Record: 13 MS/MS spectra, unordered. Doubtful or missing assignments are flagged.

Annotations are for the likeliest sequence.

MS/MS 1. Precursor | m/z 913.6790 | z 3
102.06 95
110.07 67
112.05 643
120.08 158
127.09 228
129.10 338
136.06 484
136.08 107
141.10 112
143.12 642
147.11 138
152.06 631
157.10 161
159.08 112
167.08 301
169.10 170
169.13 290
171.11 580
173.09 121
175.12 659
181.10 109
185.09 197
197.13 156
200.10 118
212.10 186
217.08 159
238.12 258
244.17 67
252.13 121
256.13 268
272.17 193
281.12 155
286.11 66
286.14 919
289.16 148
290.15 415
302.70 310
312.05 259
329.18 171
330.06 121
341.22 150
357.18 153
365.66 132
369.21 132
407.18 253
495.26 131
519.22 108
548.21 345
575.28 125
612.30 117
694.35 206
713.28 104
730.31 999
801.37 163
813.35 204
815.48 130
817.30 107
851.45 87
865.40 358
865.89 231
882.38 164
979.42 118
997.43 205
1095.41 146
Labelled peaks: 175.12 is y1 +R, 290.15 is y2 +D, 519.22 is y4 +ND, 730.31 is y6 +PN, 365.66 is y6++, 1095.41 is y9 +PST[Phospho], 548.21 is y9++, 171.11 is b2 +GL, 286.14 is b3 +D, 357.18 is b4 +A, 612.30 is b7 +PSA, 713.28 is y6-NH3, 813.35 is y7-H3PO4, 407.18 is y7-H3PO4++, 997.43 is y9-H3PO4, 143.12 is a2, 329.18 is a4, 238.12 is APS-H2O internal, 256.13 is APS internal, 369.21 is PSAI internal
Best match: GLDAPSAITDS[Phospho]PNSS[Phospho]APST[Phospho]PNNDDR, long shot, 35%; else GLDAPSAITDS[Phospho]PNS[Phospho]SAPST[Phospho]PNNDDR, long shot, 20%; else GLDAPSAIT[Phospho]DS[Phospho]PNSSAPST[Phospho]PNNDDR, long shot, 10%; else GLDAPSAITDSPNS[Phospho]S[Phospho]APST[Phospho]PNNDDR, long shot, 5%
Too few site-determining ions to place the modification firmly.

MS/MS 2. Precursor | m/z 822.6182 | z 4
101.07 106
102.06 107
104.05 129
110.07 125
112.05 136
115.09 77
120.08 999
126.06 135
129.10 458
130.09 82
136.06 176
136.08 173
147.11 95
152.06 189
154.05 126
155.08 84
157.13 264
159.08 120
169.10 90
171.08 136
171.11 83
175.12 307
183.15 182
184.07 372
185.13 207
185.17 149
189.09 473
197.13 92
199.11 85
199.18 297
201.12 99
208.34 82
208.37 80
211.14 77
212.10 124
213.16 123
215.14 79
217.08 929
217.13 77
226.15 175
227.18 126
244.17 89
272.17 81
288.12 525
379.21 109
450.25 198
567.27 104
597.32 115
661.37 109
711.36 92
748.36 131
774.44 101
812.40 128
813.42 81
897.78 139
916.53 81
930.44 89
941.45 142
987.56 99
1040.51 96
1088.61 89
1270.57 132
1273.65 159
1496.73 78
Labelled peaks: 175.12 is y1 +R, 379.21 is y3 +FG, 450.25 is y4 +A, 597.32 is y5 +F, 711.36 is y6 +N, 812.40 is y7 +T, 941.45 is y8 +E, 1040.51 is y9 +V, 1270.57 is y11 +DD, 748.36 is y13++ +PK, 217.08 is b2 +SE, 288.12 is b3 +A, 189.09 is a2, 157.13 is AI-CO internal, 159.08 is AS internal, 183.15 is PL-CO internal, 185.13 is AI internal, 201.12 is LS internal, 211.14 is PL internal, 226.15 is PK internal, 102.06 is E immonium, 104.05 is M immonium, 120.08 is F immonium
Best match: SEAIASSRNS[Phospho]PLSMLS[Phospho]PKDDVETNFAFGR selected as M+1, toss-up, 40%; else SEAIASSRNS[Phospho]PLS[Phospho]MLSPKDDVETNFAFGR selected as M+1, long shot, 10%; else SEAIAS[Phospho]SRNS[Phospho]PLSMLSPKDDVETNFAFGR selected as M+1, long shot, 10%; else SEAIASS[Phospho]RNS[Phospho]PLSMLSPKDDVETNFAFGR selected as M+1, long shot, 5%
Too few site-determining ions to place the modification firmly.

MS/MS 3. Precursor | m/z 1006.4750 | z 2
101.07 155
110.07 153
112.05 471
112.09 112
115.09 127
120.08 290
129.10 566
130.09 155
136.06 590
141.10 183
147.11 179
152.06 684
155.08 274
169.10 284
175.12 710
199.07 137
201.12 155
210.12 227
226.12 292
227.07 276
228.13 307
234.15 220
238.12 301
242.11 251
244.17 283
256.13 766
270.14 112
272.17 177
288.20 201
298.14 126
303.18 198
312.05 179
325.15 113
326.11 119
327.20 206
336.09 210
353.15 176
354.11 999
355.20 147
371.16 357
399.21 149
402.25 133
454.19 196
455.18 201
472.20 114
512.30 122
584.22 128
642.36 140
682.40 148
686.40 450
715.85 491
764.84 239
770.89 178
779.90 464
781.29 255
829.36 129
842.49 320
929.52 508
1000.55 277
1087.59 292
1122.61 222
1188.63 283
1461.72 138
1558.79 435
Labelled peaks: 175.12 is y1 +R, 303.18 is y2 +Q, 402.25 is y3 +V, 686.40 is y6 +GNL, 842.49 is y8 +GV, 929.52 is y9 +S, 1000.55 is y10 +A, 1087.59 is y11 +S, 1188.63 is y12 +T, 1461.72 is y15 +GSE, 1558.79 is y16 +P, 779.90 is y16++, 354.11 is b3 +S[Phospho]SV, 770.89 is y16-H2O++, 256.13 is b3-H3PO4, 336.09 is b3-H2O, 355.20 is b4-H3PO4, 326.11 is a3, 242.11 is PGS internal, 327.20 is NLV internal, 371.16 is PGSE internal, 472.20 is PGSET internal, 101.07 is Q immonium, 112.09 is R-NH3 immonium
Best match: S[Phospho]SVVPGSETSASGVGNLVQR selected as M+1, likely, 70%; else SS[Phospho]VVPGSETSASGVGNLVQR selected as M+1, long shot, 30%
Too few site-determining ions to place the modification firmly.

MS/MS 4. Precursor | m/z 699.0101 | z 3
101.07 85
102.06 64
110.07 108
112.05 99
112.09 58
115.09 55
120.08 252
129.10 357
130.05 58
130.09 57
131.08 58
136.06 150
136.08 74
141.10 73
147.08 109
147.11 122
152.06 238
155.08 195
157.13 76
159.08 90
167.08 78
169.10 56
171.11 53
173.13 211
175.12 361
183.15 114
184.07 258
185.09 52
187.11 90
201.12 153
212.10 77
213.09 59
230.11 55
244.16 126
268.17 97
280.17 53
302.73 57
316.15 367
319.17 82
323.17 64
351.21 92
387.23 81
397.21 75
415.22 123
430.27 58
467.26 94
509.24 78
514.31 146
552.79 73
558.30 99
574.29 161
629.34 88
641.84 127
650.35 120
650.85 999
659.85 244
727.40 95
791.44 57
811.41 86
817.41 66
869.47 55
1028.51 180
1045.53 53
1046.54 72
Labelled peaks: 175.12 is y1 +R, 319.17 is y3 +SG, 201.12 is b2 +SL, 316.15 is b3 +D, 415.22 is b4 +V, 558.30 is y6-H3PO4, 629.34 is y7-H3PO4, 817.41 is y9-H3PO4, 1028.51 is y11-H3PO4, 397.21 is b4-H2O, 173.13 is a2, 387.23 is a4, 212.10 is TAG-H2O internal, 230.11 is TAG internal, 268.17 is IPG internal, 112.09 is R-NH3 immonium
Best match: SLDVIPGLTAPNSTAGS[Phospho]ISGR selected as M+2, likely, 70%

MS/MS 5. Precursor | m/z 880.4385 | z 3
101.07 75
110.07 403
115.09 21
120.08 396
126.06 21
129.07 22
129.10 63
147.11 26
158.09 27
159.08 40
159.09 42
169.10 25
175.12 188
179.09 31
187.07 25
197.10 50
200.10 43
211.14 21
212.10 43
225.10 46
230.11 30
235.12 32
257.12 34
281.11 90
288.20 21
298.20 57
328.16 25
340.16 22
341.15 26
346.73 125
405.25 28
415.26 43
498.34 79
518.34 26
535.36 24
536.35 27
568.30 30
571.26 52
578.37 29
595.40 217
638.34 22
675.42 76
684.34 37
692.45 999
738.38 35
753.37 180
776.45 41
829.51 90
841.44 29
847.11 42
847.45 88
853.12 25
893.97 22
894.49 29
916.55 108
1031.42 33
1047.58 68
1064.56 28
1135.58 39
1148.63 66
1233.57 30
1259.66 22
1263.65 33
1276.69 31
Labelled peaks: 175.12 is y1 +R, 288.20 is y2 +L, 498.34 is y4 +PL, 595.40 is y5 +P, 298.20 is y5++, 692.45 is y6 +P, 346.73 is y6++, 829.51 is y7 +H, 415.26 is y7++, 916.55 is y8 +S, 1047.58 is y9 +M, 1148.63 is y10 +T, 1276.69 is y11 +Q, 187.07 is b2 +DA, 571.26 is b6, 684.34 is b7 +I, 1233.57 is b12, 158.09 is y1-NH3, 578.37 is y5-NH3, 675.42 is y6-NH3, 1259.66 is y11-NH3, 753.37 is b8-H3PO4, 1064.56 is b11-H3PO4, 1135.58 is b12-H3PO4, 568.30 is b12-H3PO4++, 1263.65 is b13-H3PO4, 159.08 is a2, 847.11 is p-H3PO4+++, 197.10 is SH-CO internal, 200.10 is AQ internal, 211.14 is PL internal, 212.10 is QT-H2O internal, 225.10 is SH internal, 230.11 is QT internal, 235.12 is HP internal, 257.12 is QQ internal, 328.16 is AQQ internal, 405.25 is PPPL internal, 518.34 is PPPLL internal, 101.07 is Q immonium, 110.07 is H immonium, 847.45 is p-H3PO4+++ isotope
Best match: DANGGRIS[Phospho]PTLAQQTMSHPPPLLR selected as M+2, very likely, 95%
Matched intensity: 78%; Cleavages seen: 14 of 23

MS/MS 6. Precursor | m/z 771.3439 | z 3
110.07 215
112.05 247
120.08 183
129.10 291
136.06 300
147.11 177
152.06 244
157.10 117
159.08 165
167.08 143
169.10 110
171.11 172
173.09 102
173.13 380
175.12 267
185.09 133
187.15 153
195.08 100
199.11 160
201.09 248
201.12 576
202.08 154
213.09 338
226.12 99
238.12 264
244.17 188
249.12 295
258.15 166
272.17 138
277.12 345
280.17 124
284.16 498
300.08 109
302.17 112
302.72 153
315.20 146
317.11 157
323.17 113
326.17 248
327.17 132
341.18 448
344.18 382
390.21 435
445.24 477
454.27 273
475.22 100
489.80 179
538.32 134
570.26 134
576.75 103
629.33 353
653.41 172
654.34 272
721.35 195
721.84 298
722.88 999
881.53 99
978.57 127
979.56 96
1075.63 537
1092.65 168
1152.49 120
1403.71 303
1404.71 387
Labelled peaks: 147.11 is y1 +K, 445.24 is y5, 629.33 is y7 +PS, 201.12 is b2 +SL, 129.10 is y1-H2O, 173.13 is a2, 110.07 is H immonium
Best match: SLSTASEHSTSNAGS[Phospho]ALPSPGSGK selected as M+2, long shot, 25%; else SLS[Phospho]TASEHSTSN[Deamidated]AGSALPSPGSGK selected as M+1, long shot, 10%; else SLST[Phospho]ASEHSTSNAGSALPSPGSGK selected as M+2, long shot, 5%

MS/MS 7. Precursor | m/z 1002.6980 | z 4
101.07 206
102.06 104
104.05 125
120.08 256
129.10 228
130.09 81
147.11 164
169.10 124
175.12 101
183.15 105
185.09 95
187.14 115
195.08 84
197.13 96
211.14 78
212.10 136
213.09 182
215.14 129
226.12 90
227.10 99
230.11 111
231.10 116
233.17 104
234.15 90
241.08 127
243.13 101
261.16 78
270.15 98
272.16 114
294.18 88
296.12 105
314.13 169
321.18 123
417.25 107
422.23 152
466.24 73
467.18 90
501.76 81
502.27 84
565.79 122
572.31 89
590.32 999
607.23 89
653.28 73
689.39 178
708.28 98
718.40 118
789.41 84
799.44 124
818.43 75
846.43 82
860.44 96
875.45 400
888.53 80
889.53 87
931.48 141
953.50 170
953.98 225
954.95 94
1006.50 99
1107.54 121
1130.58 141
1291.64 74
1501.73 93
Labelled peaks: 147.11 is y1 +K, 234.15 is y2 +S, 321.18 is y3 +S, 422.23 is y4 +T, 590.32 is y6 +PA, 689.39 is y7 +V, 818.43 is y8 +E, 875.45 is y9 +G, 1006.50 is y10 +M, 1107.54 is y11 +T, 789.41 is b8, 860.44 is b9 +A, 931.48 is b10 +A, 466.24 is b10++, 501.76 is b11++ +A, 1130.58 is b12 +Q, 565.79 is b12++, 1501.73 is b15 +LEE, 129.10 is y1-H2O, 130.09 is y1-NH3, 572.31 is y6-H2O, 101.07 is a2, 169.10 is PA internal, 183.15 is PL-CO internal, 197.13 is VP internal, 211.14 is PL internal, 212.10 is NP internal, 213.09 is TE-H2O internal, 215.14 is LE-CO internal, 227.10 is EP internal, 230.11 is TQ internal, 231.10 is TE internal, 243.13 is LE internal, 270.15 is PAT internal, 102.06 is E immonium, 104.05 is M immonium
Best match: AGQNPHLAAAAQLEEPLT[Phospho]EDDMGTQTETMGEVPATSSK selected as M+2, long shot, 30%; else AGQNPHLAAAAQLEEPLTEDDMGTQT[Phospho]ETMGEVPATSSK selected as M+2, long shot, 30%; else AGQNPHLAAAAQLEEPLTEDDMGT[Phospho]QTETMGEVPATSSK selected as M+2, long shot, 30%
Too few site-determining ions to place the modification firmly.

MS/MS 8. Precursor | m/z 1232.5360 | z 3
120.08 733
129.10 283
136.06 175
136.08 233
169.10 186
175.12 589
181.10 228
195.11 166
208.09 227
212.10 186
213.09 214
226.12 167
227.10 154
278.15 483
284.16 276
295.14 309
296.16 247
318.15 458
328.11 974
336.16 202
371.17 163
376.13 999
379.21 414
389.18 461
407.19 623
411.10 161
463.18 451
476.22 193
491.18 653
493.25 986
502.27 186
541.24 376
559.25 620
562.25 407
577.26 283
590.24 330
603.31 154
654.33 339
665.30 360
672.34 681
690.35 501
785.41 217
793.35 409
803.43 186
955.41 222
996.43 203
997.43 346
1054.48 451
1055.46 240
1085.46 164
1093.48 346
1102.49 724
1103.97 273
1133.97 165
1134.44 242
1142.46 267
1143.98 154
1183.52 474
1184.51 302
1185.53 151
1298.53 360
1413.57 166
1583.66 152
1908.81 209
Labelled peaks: 175.12 is y1 +R, 379.21 is y3 +GF, 493.25 is y4 +N, 665.30 is y6 +GD, 793.35 is y8 +GA, 997.43 is y10 +GF, 1054.48 is y11 +G, 1183.52 is y12 +E, 1298.53 is y13 +D, 1413.57 is y14 +D, 1583.66 is y16 +GL, 1908.81 is y19 +PNN, 1142.46 is y22++ +PPT[Phospho], 336.16 is b3 +STF, 407.19 is b4 +A, 996.43 is y20-H3PO4++, 1093.48 is y22-H3PO4++, 1133.97 is y22-NH3++, 318.15 is b3-H2O, 389.18 is b4-H2O, 476.22 is b5-H2O, 577.26 is b6-H2O, 690.35 is b7-H2O, 803.43 is b8-H2O, 195.11 is PP internal, 212.10 is PN internal, 213.09 is PD internal, 328.11 is PDD internal, 376.13 is PPT[Phospho] internal, 491.18 is PDDY internal, 590.24 is PDDYV internal, 120.08 is F immonium, 136.08 is Y immonium
Best match: STFASTIIPDDYVPPT[Phospho]PNNGLDDEGGFGAGDNGFR selected as M+2, toss-up, 40%; else STFAST[Phospho]IIPDDYVPPTPNNGLDDEGGFGAGDNGFR selected as M+2, toss-up, 40%; else STFAS[Phospho]TIIPDDYVPPTPNNGLDDEGGFGAGDNGFR selected as M+2, long shot, 5%
Too few site-determining ions to place the modification firmly.

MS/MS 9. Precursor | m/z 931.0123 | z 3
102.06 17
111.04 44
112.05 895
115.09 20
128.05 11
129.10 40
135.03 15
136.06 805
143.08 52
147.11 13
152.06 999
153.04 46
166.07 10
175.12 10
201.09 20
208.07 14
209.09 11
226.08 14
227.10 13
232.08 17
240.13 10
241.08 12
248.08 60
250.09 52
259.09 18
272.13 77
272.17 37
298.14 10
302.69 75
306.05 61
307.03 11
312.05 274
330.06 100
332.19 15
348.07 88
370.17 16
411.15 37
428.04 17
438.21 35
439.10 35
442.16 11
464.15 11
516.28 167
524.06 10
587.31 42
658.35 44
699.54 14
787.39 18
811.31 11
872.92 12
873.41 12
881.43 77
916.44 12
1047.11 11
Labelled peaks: 147.11 is y1 +K, 332.19 is y3 +GQ, 516.28 is y5 +PS, 587.31 is y6 +A, 658.35 is y7 +A, 787.39 is y8 +E, 916.44 is y9 +E, 143.08 is b2 +AA, 129.10 is y1-H2O, 811.31 is b8-H3PO4, 115.09 is a2, 102.06 is E immonium
Best match: AAEEPDS[Phospho]EPEAAES[Phospho]GDEEEAAPSGQK selected as M+1, very likely, 90%
Matched intensity: 10%; Cleavages seen: 8 of 25; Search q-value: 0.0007

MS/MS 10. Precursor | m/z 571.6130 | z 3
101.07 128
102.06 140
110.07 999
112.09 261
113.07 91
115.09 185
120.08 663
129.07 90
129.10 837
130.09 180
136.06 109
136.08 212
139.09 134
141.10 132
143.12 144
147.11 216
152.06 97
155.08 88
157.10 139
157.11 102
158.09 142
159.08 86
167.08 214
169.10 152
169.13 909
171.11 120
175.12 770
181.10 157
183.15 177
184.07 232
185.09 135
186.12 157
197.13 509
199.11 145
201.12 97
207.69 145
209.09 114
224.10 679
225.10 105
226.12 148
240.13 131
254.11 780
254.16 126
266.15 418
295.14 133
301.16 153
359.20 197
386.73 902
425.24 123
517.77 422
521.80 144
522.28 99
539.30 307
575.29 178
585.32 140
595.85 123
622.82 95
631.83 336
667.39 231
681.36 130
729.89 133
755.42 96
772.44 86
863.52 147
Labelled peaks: 175.12 is y1 +R, 359.20 is y3 +PS, 539.30 is y10++, 595.85 is y11++ +L, 157.11 is y1-H2O, 158.09 is y1-NH3, 209.09 is b2-H2O, 102.06 is a1, 199.11 is a2, 101.07 is Q immonium, 110.07 is H immonium, 112.09 is R-NH3 immonium
Best match: EPS[Phospho]QLGAHISRPPSR selected as M+1, long shot, 35%

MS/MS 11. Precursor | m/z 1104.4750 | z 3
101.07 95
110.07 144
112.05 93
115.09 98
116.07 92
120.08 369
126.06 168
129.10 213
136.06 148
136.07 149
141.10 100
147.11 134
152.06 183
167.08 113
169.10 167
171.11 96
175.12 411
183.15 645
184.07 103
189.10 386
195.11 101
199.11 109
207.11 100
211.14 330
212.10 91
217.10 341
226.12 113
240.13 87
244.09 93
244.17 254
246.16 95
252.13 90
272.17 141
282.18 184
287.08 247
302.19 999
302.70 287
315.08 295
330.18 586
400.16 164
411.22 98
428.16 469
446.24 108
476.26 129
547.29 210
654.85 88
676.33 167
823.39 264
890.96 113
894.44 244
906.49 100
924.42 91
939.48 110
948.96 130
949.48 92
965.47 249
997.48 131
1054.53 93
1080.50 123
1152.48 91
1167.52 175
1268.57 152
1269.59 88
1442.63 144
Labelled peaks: 175.12 is y1 +R, 446.24 is y4 +AAE, 547.29 is y5 +T, 676.33 is y6 +E, 823.39 is y7 +F, 894.44 is y8 +A, 965.47 is y9 +A, 1080.50 is y10 +D, 1167.52 is y11 +S, 1268.57 is y12 +T, 315.08 is b2 +S[Phospho]F, 428.16 is b3 +I, 217.10 is b2-H3PO4, 330.18 is b3-H3PO4, 287.08 is a2, 400.16 is a3, 282.18 is PIA internal, 411.22 is PIAE internal, 110.07 is H immonium, 120.08 is F immonium
Best match: S[Phospho]FIPIAESSSDHFETANETSDAAFETAAER selected as M+1, likely, 75%; else S[Phospho]FIPIAESSSDHFETAN[Deamidated]ETSDAAFETAAER, long shot, 15%
A deamidated peptide is hard to tell from a heavier isotope of the unmodified one.

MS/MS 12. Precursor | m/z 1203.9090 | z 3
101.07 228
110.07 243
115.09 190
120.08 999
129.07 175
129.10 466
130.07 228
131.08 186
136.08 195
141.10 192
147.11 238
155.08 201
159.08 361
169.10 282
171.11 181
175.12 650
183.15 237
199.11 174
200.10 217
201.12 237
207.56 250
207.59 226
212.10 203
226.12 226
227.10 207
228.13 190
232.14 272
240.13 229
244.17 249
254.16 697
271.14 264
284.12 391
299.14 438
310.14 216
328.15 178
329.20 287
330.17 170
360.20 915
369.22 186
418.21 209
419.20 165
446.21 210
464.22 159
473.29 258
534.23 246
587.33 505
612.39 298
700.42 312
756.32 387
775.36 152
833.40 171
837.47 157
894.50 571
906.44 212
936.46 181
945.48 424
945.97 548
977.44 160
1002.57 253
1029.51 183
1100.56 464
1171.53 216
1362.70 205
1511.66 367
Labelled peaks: 175.12 is y1 +R, 232.14 is y2 +G, 360.20 is y4 +GA, 473.29 is y5 +I, 587.33 is y6 +N, 700.42 is y7 +L, 837.47 is y8 +H, 894.50 is y9 +G, 159.08 is b2 +SA, 464.22 is b5 +TGF, 1362.70 is y14-H3PO4, 945.48 is y19-H3PO4++, 299.14 is b4-H2O, 446.21 is b5-H2O, 775.36 is b8-H2O, 131.08 is a2, 228.13 is AVG internal, 284.12 is PEG internal, 330.17 is SEL internal, 110.07 is H immonium, 120.08 is F immonium
Best match: SATGFSELEASSLAVGLPEGLMGNS[Phospho]EVGHLNIGAGR selected as M+2, very likely, 90%
Matched intensity: 42%; Cleavages seen: 10 of 35

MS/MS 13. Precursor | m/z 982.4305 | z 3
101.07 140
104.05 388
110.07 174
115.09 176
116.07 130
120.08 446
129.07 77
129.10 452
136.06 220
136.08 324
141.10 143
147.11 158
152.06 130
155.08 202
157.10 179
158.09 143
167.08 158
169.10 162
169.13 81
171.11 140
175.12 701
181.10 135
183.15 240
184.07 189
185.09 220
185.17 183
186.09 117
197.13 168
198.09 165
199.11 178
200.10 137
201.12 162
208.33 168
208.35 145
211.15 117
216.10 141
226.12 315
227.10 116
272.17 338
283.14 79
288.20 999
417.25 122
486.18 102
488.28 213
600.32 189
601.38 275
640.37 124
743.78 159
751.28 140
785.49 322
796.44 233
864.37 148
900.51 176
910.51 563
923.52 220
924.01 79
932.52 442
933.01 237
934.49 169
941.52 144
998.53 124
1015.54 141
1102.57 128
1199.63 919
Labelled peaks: 175.12 is y1 +R, 288.20 is y2 +I, 417.25 is y3 +E, 488.28 is y4 +A, 785.49 is y7 +ALL, 900.51 is y8 +D, 1015.54 is y9 +D, 1102.57 is y10 +S, 1199.63 is y11 +P, 600.32 is y11++, 199.11 is b2 +TP, 751.28 is b6, 158.09 is y1-NH3, 181.10 is b2-H2O, 171.11 is a2, 101.07 is Q immonium, 104.05 is M immonium
Best match: TPS[Phospho]QQELEMTNM[Oxidation]AGMPSDDALLAEIR selected as M+1, long shot, 30%; else T[Phospho]PSQQELEMTNM[Oxidation]AGMPSDDALLAEIR selected as M+1, long shot, 30%; else TPS[Phospho]QQELEM[Oxidation]TNMAGMPSDDALLAEIR selected as M+1, long shot, 20%; else TPS[Phospho]QQELEMTNMAGM[Oxidation]PSDDALLAEIR selected as M+1, long shot, 10%
Too few site-determining ions to place the modification firmly.

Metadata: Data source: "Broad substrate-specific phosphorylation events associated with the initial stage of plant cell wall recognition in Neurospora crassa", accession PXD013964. The sample was obtained from Neurospora crassa. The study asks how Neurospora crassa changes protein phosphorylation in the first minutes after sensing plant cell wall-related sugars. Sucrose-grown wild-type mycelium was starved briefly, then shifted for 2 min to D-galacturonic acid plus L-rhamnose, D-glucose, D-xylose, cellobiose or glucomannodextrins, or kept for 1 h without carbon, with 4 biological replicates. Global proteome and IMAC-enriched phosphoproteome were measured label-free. Proteolytic enzyme: trypsin. The instrument was Q Exactive.